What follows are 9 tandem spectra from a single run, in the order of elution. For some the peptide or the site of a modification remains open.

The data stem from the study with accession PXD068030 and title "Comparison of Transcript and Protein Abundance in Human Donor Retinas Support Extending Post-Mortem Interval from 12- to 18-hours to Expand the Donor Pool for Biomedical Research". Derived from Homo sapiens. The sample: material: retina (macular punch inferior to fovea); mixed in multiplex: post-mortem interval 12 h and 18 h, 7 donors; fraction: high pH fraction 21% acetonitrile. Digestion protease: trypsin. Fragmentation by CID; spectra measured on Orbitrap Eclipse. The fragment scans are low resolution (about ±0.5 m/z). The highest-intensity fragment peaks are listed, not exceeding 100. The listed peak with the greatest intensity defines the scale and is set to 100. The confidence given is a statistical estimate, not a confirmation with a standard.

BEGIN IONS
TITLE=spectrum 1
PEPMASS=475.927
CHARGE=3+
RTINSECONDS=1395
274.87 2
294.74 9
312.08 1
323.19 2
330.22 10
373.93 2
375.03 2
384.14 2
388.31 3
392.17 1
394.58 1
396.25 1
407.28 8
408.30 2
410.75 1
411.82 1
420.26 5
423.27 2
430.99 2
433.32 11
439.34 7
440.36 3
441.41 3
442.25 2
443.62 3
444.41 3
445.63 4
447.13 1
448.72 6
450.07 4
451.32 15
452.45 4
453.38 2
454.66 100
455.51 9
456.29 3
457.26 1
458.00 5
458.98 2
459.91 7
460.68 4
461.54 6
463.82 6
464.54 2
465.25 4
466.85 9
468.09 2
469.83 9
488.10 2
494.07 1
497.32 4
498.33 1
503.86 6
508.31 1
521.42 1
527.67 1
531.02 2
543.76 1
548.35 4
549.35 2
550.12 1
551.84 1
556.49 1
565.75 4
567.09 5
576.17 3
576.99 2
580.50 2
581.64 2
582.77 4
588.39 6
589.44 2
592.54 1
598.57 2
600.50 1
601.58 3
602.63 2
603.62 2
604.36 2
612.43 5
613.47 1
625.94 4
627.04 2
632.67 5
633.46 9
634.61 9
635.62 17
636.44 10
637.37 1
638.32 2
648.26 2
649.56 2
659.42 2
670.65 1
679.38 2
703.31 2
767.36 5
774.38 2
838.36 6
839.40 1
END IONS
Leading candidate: [+304.2071]-DM[+15.9949]AEAHK[+304.2071] 90%
Explained peaks: 294.74 y2++ | 330.22 y3++ or y6-H2O+++ | 420.26 b1 | 433.32 y1-H2O | 451.32 y1 | 452.45 y1 13C | 469.83 p-H2O+++ | 503.86 y6++ | 588.39 y2 | 589.44 y2 13C | 638.32 b3 | 767.36 b4 | 838.36 b5 | 839.40 b5 13C

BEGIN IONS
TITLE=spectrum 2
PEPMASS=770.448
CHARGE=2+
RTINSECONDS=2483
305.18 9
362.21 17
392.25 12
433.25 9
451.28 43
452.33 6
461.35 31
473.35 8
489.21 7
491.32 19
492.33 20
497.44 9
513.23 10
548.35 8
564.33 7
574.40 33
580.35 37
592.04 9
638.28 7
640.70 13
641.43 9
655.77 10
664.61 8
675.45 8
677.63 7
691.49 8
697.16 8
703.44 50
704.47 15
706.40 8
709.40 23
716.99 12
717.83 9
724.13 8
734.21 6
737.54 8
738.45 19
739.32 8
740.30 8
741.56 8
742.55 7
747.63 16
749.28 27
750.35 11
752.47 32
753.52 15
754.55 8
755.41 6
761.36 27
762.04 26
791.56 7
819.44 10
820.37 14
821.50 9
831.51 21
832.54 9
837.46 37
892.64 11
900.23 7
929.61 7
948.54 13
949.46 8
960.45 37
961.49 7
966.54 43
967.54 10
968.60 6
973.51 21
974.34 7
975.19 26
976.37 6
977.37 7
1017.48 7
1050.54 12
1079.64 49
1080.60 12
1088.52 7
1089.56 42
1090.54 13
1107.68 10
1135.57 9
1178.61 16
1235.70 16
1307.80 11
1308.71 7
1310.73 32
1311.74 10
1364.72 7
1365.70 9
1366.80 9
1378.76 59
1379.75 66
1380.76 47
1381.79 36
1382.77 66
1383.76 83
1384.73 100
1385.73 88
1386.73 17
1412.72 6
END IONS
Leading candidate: [+304.2071]-GVLEQEEK[+304.2071] 99%
Explained peaks: 362.21 b1 | 433.25 a2 or y1-H2O | 451.28 y1 | 452.33 y1 13C | 461.35 b2 | 574.40 b3 | 580.35 y2 | 675.45 a4 | 691.49 y3-H2O | 703.44 b4 | 704.47 b4 13C | 709.40 y3 | 761.36 p-H2O++ | 819.44 y4-H2O | 831.51 b5 | 832.54 b5 13C | 837.46 y4 | 948.54 y5-H2O | 960.45 b6 | 961.49 b6 13C | 966.54 y5 | 967.54 y5 13C | 1079.64 y6 | 1080.60 y6 13C | 1089.56 b7 | 1090.54 b7 13C | 1178.61 y7

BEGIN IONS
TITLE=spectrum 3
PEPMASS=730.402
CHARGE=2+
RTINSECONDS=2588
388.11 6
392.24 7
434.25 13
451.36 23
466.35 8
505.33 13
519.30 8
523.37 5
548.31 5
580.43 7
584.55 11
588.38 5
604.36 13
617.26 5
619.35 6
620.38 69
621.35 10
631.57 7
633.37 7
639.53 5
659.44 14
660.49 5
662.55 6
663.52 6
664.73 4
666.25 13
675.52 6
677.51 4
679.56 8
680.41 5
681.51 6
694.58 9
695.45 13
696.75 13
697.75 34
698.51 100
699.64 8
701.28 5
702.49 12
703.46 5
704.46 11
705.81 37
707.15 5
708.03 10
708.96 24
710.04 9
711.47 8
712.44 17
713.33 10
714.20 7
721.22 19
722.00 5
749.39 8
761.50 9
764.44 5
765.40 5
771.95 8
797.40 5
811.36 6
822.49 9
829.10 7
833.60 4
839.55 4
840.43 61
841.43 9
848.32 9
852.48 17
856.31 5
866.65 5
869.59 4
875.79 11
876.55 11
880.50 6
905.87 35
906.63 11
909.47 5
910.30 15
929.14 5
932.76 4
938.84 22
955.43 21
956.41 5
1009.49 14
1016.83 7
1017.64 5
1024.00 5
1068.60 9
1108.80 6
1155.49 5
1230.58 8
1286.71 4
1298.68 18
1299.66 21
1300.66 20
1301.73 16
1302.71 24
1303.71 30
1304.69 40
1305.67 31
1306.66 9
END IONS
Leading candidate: [+304.2071]-SLDEMEK[+304.2071] 75%
Explained peaks: 392.24 b1 | 434.25 y1-NH3 | 451.36 y1 | 505.33 b2 | 580.43 y2 | 620.38 b3 | 621.35 b3 13C | 711.47 y3 | 749.39 b4 | 822.49 y4-H2O | 840.43 y4 | 841.43 y4 13C | 852.48 a5 | 880.50 b5 | 955.43 y5 | 956.41 y5 13C | 1009.49 b6 | 1068.60 y6

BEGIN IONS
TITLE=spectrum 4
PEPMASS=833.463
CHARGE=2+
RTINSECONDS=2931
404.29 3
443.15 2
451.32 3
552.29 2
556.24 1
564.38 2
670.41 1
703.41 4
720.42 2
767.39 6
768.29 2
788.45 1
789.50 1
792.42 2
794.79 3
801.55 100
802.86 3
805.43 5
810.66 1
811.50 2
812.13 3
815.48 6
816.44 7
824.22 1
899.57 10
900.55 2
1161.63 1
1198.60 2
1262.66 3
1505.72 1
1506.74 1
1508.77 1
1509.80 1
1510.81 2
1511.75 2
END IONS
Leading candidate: [+304.2071]-VTM[+15.9949]DAPVSSVALR 90%
Explained peaks: 404.29 b1 | 767.39 b4 | 768.29 b4 13C | 899.57 y9 | 900.55 y9 13C | 1262.66 y12

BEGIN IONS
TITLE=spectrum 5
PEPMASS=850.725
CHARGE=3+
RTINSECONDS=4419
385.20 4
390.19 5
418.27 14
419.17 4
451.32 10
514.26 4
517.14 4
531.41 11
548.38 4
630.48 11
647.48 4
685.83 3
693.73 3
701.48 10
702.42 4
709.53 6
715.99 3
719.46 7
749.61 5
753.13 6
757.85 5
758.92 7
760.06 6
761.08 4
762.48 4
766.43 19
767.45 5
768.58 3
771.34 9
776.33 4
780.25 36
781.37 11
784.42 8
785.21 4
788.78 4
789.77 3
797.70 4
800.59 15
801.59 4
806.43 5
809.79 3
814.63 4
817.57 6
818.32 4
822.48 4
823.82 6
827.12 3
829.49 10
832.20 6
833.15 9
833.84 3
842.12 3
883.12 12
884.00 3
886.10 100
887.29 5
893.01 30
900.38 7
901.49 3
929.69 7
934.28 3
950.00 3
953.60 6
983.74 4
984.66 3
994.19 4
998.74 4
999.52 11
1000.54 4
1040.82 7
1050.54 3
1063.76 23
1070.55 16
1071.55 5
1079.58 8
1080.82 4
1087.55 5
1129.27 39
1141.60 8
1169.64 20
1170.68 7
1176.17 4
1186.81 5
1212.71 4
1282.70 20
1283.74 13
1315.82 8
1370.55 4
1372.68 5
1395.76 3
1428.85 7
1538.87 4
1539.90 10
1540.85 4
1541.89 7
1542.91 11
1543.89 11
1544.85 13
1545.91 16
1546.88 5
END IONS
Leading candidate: [+304.2071]-QM[+15.9949]SVPGIFNPHEIPEEMC[+57.0215]D 95%
Explained peaks: 685.83 y11++ | 766.43 b4 | 767.45 b4 13C | 780.25 y6 | 781.37 y6 13C | 829.49 b12++ | 886.10 b13++ | 893.01 y15++ | 1063.76 b16++ | 1129.27 b17++ | 1370.55 y11

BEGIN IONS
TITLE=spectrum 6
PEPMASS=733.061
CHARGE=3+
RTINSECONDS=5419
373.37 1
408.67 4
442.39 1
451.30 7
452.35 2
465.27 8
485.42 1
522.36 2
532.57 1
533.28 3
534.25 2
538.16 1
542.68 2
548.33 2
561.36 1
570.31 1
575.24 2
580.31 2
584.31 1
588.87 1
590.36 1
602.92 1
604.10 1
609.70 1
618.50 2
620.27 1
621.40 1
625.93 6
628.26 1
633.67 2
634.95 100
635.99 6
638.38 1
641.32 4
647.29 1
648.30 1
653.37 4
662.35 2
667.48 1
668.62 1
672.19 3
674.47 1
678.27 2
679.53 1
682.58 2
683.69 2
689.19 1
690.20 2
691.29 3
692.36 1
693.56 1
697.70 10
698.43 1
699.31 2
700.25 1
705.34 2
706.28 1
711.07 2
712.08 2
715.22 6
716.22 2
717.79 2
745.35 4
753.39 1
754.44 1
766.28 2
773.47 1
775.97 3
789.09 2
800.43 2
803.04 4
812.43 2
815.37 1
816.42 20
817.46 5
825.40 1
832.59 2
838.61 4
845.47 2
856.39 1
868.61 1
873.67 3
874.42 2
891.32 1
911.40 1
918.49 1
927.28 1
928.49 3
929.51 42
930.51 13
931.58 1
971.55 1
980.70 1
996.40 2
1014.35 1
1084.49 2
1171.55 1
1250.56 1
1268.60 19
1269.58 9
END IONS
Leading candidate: [+304.2071]-LDPDAIPSPIQVIEDDR 99%
Explained peaks: 465.27 b6++ | 533.28 b2 | 625.93 y11-H2O++ | 634.95 y11++ | 653.37 b10-H2O++ | 662.35 b10++ | 691.29 y12++ | 745.35 b4 | 816.42 b5 | 817.46 b5 13C | 832.59 b13++ | 929.51 b6 | 930.51 b6 13C | 1084.49 y9 | 1268.60 y11 | 1269.58 y11 13C

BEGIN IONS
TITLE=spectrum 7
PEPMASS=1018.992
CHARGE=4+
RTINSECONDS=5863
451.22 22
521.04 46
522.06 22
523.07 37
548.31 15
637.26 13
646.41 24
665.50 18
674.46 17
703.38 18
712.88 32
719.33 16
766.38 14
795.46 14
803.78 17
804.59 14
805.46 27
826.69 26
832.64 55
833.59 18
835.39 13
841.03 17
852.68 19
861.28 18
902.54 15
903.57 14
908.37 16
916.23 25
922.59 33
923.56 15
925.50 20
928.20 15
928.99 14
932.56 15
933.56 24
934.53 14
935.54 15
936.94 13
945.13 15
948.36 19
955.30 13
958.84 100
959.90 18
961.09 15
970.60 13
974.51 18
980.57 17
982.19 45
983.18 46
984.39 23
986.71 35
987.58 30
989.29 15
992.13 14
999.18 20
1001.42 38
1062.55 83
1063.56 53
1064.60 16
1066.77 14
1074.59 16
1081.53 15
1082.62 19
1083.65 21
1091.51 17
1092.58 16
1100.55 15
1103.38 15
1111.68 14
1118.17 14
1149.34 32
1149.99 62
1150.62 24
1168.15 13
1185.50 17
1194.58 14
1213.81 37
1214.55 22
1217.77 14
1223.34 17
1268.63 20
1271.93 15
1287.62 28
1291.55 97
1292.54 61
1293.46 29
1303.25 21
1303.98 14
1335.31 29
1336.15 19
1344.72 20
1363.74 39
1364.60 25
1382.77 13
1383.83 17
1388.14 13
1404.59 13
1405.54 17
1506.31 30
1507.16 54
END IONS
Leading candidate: [+304.2071]-LLSTITEPTSGGSC[+57.0215]DASLAEEASSLPLVSEESEMDR 90%
Explained peaks: 637.26 y5 | 646.41 y11++ | 719.33 b4 | 766.38 y6 | 832.64 b5 | 833.59 b5 13C | 933.56 b6 | 934.53 b6 13C | 982.19 y8 | 1062.55 b7 | 1063.56 b7 13C | 1081.53 y9 | 1083.65 b19++ | 1194.58 y10 | 1291.55 y11 | 1292.54 y11 13C | 1335.31 b24++ or y25++ | 1363.74 y26++ | 1404.59 y12 | 1506.31 y29++

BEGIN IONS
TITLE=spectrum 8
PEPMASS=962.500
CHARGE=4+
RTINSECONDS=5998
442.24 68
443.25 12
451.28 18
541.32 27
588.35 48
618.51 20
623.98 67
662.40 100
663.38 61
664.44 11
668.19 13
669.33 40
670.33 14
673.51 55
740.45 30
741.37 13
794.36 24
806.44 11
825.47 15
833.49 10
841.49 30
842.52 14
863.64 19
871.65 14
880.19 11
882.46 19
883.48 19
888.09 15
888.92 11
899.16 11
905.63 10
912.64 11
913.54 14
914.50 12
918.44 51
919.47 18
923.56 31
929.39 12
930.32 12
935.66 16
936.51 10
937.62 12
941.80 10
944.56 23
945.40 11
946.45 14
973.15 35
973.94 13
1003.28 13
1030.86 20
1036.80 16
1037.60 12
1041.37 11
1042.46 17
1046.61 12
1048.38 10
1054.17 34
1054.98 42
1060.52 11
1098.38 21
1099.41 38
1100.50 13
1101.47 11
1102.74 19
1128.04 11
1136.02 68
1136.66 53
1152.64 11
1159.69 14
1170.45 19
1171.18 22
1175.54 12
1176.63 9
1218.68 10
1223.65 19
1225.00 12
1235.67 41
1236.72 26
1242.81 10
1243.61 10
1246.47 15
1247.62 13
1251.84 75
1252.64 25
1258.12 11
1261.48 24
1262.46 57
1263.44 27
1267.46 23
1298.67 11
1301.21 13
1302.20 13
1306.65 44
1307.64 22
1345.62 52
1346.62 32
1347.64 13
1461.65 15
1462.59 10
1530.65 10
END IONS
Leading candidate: [+304.2071]-AVENTVQEAVGQDEAVYM[+15.9949]EEVPLALTAQVPGLR 90%
Explained peaks: 442.24 y4 | 443.25 y4 13C | 541.32 y5 | 618.51 y12++ | 669.33 y6 | 670.33 y6 13C | 740.45 y7 | 741.37 y7 13C | 841.49 y8 | 842.52 y8 13C | 918.44 b6 | 919.47 b6 13C | 973.15 b16++ | 1046.61 b7 | 1054.98 b17++ | 1128.04 b18++ | 1175.54 b8 | 1176.63 b8 13C | 1235.67 y12 | 1236.72 y12 13C | 1251.84 y23++ | 1301.21 y24++ | 1306.65 b21++ | 1345.62 b10 | 1346.62 b10 13C

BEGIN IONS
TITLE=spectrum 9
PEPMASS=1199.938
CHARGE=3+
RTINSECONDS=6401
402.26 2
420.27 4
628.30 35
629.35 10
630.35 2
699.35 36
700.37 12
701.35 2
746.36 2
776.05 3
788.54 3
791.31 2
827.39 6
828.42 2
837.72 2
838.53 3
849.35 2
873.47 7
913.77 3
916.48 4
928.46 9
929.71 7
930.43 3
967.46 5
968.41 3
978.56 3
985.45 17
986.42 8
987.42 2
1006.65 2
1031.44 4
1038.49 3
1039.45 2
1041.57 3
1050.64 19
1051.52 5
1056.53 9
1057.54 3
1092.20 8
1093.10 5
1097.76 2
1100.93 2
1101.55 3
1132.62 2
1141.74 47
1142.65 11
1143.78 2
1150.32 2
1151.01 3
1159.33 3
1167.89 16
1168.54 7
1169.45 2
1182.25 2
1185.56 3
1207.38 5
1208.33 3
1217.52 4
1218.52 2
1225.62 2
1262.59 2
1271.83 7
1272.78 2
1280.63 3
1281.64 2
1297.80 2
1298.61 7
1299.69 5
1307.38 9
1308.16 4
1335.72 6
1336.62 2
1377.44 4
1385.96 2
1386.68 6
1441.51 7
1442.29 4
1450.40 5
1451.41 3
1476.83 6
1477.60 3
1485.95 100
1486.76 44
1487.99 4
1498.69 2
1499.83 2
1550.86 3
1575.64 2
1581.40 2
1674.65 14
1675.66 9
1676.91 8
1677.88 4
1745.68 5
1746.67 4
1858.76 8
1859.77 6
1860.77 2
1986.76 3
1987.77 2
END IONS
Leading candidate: [+304.2071]-DPGGDGIDWGDDAVALQITVLEAGTQAPEGVAR 99%
Explained peaks: 402.26 y4 | 420.27 b1 | 628.30 y6 | 629.35 y6 13C | 699.35 y7 | 700.37 y7 13C | 746.36 b5 | 827.39 y8 | 828.42 y8 13C | 916.48 b7 | 928.46 y9 | 967.46 y10-H2O | 985.45 y10 | 986.42 y10 13C | 1031.44 b8 | 1041.57 b18-H2O++ | 1050.64 b18++ | 1056.53 y11 | 1057.54 y11 13C | 1141.74 b20-H2O++ | 1168.54 y12-NH3 | 1169.45 y12-NH3 13C | 1185.56 y12 | 1217.52 b9 | 1218.52 b9 13C | 1280.63 y13-H2O | 1298.61 y13 | 1299.69 y13 13C | 1307.38 b23++ | 1335.72 b24++ | 1485.95 b27++ | 1498.69 y15 | 1499.83 y15 13C | 1575.64 b13 | 1674.65 b14 | 1675.66 b14 13C | 1676.91 b31++ | 1745.68 b15 | 1746.67 b15 13C | 1858.76 b16 | 1859.77 b16 13C | 1986.76 b17 | 1987.77 b17 13C